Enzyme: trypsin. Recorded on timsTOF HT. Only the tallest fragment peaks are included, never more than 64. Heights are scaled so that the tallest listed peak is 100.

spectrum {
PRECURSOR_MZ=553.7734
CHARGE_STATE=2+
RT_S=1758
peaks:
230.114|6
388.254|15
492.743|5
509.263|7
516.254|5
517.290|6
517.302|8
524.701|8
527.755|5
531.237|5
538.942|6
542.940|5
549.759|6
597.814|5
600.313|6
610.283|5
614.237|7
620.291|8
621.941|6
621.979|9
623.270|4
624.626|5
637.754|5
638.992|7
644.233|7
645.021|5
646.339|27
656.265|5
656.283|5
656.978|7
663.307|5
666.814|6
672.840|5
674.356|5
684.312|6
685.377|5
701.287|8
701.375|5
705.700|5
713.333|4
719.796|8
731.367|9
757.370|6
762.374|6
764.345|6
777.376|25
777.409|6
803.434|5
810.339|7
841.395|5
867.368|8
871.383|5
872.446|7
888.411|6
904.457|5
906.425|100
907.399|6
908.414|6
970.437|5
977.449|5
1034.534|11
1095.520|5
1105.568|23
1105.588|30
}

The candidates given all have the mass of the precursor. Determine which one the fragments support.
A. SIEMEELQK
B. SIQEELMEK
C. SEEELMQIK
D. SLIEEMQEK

A, which is SIEMEELQK.

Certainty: 0.99
Assigned peaks: y3 (388.25) | y4 (517.30) | y5 (646.34) | b6-H2O (701.29) | y6 (777.38) | y7-H2O (888.41) | y7 (906.43)